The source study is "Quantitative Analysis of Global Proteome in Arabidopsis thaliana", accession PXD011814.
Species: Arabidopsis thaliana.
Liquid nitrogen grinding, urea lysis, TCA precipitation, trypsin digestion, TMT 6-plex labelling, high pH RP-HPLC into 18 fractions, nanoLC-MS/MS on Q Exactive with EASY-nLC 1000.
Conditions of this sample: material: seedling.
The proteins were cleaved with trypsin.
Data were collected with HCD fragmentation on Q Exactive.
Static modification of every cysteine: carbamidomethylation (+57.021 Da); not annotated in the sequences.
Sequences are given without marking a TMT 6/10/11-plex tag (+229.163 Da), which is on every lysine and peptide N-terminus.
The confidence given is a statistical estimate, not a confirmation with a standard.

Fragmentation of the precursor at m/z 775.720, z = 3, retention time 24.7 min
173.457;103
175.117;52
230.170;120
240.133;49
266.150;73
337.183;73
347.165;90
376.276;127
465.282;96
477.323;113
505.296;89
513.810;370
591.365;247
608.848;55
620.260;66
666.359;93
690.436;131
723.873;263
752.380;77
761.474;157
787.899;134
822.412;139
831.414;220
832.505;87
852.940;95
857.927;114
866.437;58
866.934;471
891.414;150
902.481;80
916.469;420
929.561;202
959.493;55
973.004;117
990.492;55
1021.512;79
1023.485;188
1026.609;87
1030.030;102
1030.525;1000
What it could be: {"M(ox)ISTSEEIAQVGTISAN(deam)GDR": 0.80}
Neutral mass: 2324.138 Da
Peak labels: 175.117 y(1) | 230.170 whole tag | 347.165 y(3) | 620.260 y(6) | 891.414 y(9) | 990.492 y(10) | 1023.485 b(7)